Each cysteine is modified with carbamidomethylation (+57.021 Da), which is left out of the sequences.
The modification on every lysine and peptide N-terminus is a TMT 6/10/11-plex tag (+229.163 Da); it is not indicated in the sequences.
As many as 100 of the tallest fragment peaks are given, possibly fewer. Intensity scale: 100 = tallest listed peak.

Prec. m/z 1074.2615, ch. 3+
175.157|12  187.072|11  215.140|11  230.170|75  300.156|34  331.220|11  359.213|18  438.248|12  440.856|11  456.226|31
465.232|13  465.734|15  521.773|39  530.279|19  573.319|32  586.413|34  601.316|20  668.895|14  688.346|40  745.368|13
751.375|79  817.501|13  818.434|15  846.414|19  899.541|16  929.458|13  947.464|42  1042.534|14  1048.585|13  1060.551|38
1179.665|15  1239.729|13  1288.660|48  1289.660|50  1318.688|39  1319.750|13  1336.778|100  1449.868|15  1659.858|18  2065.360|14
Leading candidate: EGNASGTTLLDALDAILPPSRPTDKPL
Estimated probability: 0.99
Modifications: only the fixed ones
Cleavages seen: 15 of 26
Termini: one end was not made by the enzyme
Residues whose order the peaks leave open: G2-N3, L10-D11, A12-D14, A15-I16, P19-R21, P22-D24, K25-L27
Peak labels: y10 at 1336.78 | tag ion at 230.17 | b11+i at 1289.66 | b11 at 1288.66 | b8 at 947.46 | b5 at 688.35 | b9 at 1060.55 | y3 at 586.41 | LDA internal at 300.16 | a4 at 573.32 | b4 at 601.32 | b3 at 530.28 | b7 at 846.41 | b1 at 359.21 | y6 at 899.54 | y11 at 1449.87 | y10²⁺ at 668.90 | b9-H2O at 1042.53 | y13²⁺ at 817.50 | b8-H2O at 929.46 | y9 at 1239.73 | y10-NH3 at 1319.75 | b6 at 745.37 | PPSR internal at 438.25 | a1 at 331.22 | DA internal at 187.07 | TL internal at 215.14

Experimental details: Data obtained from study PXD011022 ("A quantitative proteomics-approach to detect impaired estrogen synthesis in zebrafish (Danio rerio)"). The sample was sourced from Danio rerio. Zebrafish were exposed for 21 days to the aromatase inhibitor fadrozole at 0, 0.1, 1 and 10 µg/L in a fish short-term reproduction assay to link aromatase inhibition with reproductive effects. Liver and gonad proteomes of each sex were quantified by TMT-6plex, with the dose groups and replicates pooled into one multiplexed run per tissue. The sample: material: liver; time: 21 days exposure. Proteins were cut into peptides with trypsin. Acquired on Q Exactive.